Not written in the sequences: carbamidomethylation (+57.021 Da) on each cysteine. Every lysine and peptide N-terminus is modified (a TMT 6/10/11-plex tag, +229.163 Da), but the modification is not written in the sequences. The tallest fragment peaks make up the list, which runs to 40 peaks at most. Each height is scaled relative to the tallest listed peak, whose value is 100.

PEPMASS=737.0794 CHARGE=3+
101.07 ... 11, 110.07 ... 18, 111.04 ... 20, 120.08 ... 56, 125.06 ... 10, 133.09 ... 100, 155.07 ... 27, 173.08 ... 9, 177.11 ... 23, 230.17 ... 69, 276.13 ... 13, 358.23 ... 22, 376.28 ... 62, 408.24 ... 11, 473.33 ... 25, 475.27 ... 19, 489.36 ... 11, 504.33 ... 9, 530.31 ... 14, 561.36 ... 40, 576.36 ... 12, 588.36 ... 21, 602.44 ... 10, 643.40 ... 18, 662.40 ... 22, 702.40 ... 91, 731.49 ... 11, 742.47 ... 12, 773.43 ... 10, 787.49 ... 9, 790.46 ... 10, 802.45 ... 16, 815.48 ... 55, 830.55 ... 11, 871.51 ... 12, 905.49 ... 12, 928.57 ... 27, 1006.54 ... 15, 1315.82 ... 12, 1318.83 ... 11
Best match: SSALNIIFQTDQTGQK
Certainty: 99%
Formula: C91[13C]8H163N23[15N]2O31
Precursor mass error: +0.4 ppm
Share of listed intensity explained: 57%
Bond coverage: 12 of 15
Precursor neutral mass: 2208.216 Da
Residues whose order the peaks leave open: S1-A3, F8-Q9
Annotation: 101.07 = imm Q | 120.08 = imm F | 230.17 = cleaved tag | 276.13 = internal FQ | 376.28 = y1 | 475.27 = b3 | 504.33 = y2 | 561.36 = y3 | 588.36 = b4 | 662.40 = y4 | 702.40 = b5 | 773.43 = y5-NH3 | 787.49 = a6 | 790.46 = y5 | 815.48 = b6 | 905.49 = y6 | 928.57 = b7 | 1006.54 = y7
Probable second peptide in the scan: QTALVELLK, 2+, precursor 736.98. Ions: 489.36 = y2 | 530.31 = b3 | 602.44 = y3 | 643.40 = b4 | 731.49 = y4 | 742.47 = b5 | 830.55 = y5 | 871.51 = b6

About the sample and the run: The sample comes from Canis lupus familiaris. Recorded for this sample: material: cerebrospinal fluid. Digestion: trypsin. The mass spectrometer used for acquisition was Q Exactive Plus.